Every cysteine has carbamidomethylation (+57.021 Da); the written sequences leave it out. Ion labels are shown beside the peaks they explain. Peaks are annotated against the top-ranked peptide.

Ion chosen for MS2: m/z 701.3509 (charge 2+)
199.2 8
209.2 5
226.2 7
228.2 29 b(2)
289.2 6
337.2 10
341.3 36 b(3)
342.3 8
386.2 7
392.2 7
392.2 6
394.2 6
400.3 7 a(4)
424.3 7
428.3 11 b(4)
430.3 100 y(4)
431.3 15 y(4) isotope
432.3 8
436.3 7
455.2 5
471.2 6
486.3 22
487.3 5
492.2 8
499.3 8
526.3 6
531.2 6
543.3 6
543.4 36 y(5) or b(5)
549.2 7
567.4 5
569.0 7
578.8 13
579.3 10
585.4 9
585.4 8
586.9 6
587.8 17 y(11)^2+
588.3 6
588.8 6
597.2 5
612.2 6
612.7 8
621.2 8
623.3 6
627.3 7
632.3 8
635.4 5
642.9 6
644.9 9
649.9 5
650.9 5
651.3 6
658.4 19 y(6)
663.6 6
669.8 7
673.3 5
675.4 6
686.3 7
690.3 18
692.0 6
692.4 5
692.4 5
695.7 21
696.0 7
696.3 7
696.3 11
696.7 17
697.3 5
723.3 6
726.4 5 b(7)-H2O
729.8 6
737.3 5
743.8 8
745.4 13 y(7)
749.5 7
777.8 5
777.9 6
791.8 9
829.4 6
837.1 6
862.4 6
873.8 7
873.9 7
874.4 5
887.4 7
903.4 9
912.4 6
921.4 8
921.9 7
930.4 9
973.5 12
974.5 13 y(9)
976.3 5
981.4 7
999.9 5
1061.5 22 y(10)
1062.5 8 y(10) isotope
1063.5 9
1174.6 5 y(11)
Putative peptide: NILSDNSDIPSAR
P(correct): 0.99
Modifications: none | Theoretical neutral mass: 1400.6896 Da | Error: -1.7 ppm | Bonds covered: 6 of 12 | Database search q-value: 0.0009 | From protein: Sporulation protein RMD8 (RMD8, P43620) | Position in protein: 89-101 | Precursor neutral mass: 1400.687 Da | Peptide ends: one end was not made by the enzyme

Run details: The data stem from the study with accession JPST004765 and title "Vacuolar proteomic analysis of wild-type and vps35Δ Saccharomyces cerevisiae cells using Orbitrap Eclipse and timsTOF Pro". The sample derives from Saccharomyces cerevisiae. The sample: strain: BY4741; material: isolated vacuoles; genotype: vps35 deletion; time: stationary phase. enzyme=trypsin. Fragment m/z values are accurate only to about 0.5.